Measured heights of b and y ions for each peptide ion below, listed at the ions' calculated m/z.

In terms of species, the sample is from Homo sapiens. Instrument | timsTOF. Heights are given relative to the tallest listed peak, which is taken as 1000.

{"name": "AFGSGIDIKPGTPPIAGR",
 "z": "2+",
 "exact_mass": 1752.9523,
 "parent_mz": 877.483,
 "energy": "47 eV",
 "mz_array": [1221.695, 1106.668, 993.584, 889.478, 865.489, 768.436, 761.383, 711.415, 648.299, 610.367, 533.272, 420.188],
 "intensity_array": [364, 392, 341, 278, 1000, 108, 80, 205, 824, 597, 443, 489],
 "label": ["y12", "y11", "y10", "b9", "y9", "y8", "b8", "y7", "b7", "y6", "b6", "b5"]}

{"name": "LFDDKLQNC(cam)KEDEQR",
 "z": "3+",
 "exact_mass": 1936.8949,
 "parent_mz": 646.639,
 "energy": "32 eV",
 "mz_array": [1078.458, 974.494, 964.415, 912.913, 839.378, 804.385, 781.865, 724.352, 676.290, 660.304, 619.309, 547.247, 539.733, 491.214, 432.220, 376.187, 303.178],
 "intensity_array": [387, 166, 373, 383, 1000, 138, 341, 309, 641, 226, 124, 253, 406, 332, 470, 396, 304],
 "label": ["y8", "b8", "y7", "y14^2+", "y13^2+", "y6", "y12^2+", "y11^2+", "y5", "y10^2+", "b5", "y4", "y8^2+", "b4", "y3", "b3", "y2"]}

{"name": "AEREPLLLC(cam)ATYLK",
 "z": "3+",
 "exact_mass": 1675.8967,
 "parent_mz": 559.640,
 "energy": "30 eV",
 "mz_array": [922.536, 868.460, 809.452, 755.376, 696.367, 595.345, 583.283, 486.231, 348.687],
 "intensity_array": [1000, 289, 889, 456, 978, 389, 589, 467, 645],
 "label": ["b8", "y7", "b7", "y6", "b6", "y5", "b5", "b4", "b6^2+"]}

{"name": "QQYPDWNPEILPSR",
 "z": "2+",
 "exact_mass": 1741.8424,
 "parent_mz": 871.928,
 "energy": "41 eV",
 "mz_array": [1323.669, 1271.569, 1111.589, 932.390, 925.510, 818.347, 811.467, 714.414, 632.267, 585.372, 472.288, 420.188, 359.204, 257.124],
 "intensity_array": [144, 163, 987, 274, 373, 660, 817, 327, 392, 621, 523, 1000, 556, 569],
 "label": ["y11", "b10", "y9", "b7", "y8", "b6", "y7", "y6", "b5", "y5", "y4", "b3", "y3", "b2"]}

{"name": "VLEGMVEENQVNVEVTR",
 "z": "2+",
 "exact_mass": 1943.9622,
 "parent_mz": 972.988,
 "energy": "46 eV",
 "mz_array": [1603.774, 1342.631, 1316.644, 1228.588, 1187.601, 1058.559, 1001.461, 944.516, 758.375, 717.389, 629.333, 603.346, 530.264, 504.278, 375.235],
 "intensity_array": [527, 725, 110, 1000, 198, 385, 714, 659, 571, 648, 593, 517, 758, 363, 802],
 "label": ["y14", "b12", "y11", "b11", "y10", "y9", "b9", "y8", "b7", "y6", "b6", "y5", "b5", "y4", "y3"]}

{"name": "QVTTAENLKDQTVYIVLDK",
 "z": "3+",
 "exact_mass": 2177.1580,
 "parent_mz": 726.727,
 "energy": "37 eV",
 "mz_array": [1193.641, 1078.614, 1025.557, 985.531, 976.023, 950.556, 925.499, 874.975, 849.508, 839.457, 774.935, 750.440, 714.870, 661.372, 630.309, 614.812, 587.376, 501.267, 475.781, 474.292, 375.224, 262.140],
 "intensity_array": [413, 151, 540, 405, 508, 437, 722, 690, 556, 556, 651, 532, 825, 746, 421, 690, 302, 484, 643, 1000, 294, 476],
 "label": ["y10", "y9", "y18^2+", "b9", "y17^2+", "y8", "y16^2+", "y15^2+", "y7", "y14^2+", "y13^2+", "y6", "b13^2+", "y11^2+", "b6", "b11^2+", "y5", "b5", "y8^2+", "y4", "y3", "y2"]}

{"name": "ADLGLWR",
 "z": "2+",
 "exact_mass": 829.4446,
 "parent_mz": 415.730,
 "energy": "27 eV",
 "mz_array": [759.415, 644.388, 531.304, 474.282, 470.261, 361.198],
 "intensity_array": [356, 345, 1000, 295, 317, 217],
 "label": ["y6", "y5", "y4", "y3", "b5", "y2"]}